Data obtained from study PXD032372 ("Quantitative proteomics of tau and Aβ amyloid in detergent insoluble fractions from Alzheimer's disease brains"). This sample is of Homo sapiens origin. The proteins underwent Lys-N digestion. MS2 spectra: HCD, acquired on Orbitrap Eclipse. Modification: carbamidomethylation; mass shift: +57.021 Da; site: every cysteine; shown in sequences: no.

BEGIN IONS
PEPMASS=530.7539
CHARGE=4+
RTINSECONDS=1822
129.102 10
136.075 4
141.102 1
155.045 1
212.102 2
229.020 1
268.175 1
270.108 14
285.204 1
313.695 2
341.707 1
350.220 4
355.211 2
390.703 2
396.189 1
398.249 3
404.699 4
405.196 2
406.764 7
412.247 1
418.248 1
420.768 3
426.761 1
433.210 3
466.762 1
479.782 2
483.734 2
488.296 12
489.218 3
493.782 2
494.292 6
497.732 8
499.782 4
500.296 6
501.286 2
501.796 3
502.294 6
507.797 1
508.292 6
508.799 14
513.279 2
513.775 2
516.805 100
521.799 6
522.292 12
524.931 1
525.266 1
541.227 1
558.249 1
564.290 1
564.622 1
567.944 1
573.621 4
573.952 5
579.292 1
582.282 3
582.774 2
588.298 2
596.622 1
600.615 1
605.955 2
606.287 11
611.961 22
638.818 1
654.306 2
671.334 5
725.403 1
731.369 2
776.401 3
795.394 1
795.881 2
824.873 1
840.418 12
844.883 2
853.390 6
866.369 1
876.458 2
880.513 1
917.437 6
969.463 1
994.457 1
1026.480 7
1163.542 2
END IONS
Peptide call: KGDQELHGEPTRIQEDPNG
Conf.: high, 99%
Molecular formula: C87H138N28O34
Monoisotopic mass: 2118.9930 Da
Precursor error: -3.1 ppm
Species: Homo sapiens
Order not fixed by the main ion series: K1-E5, P10-I13, Q14-E15, P17-G19
Assigned peaks: 611.96 is b16^3, 270.11 is y3-NH3, 497.73 is b9^2, 917.44 is b16^2, 671.33 is b6, 573.95 is b15^3+i, 404.70 is b7^2, 573.62 is b15^3, 433.21 is b8^2, 398.25 is internal RIQ, 489.22 is b9-NH3^2, 654.31 is b6-NH3, 731.37 is b13^2, 558.25 is b5, 396.19 is b7-NH3^2, 994.46 is b9, 541.23 is b5-NH3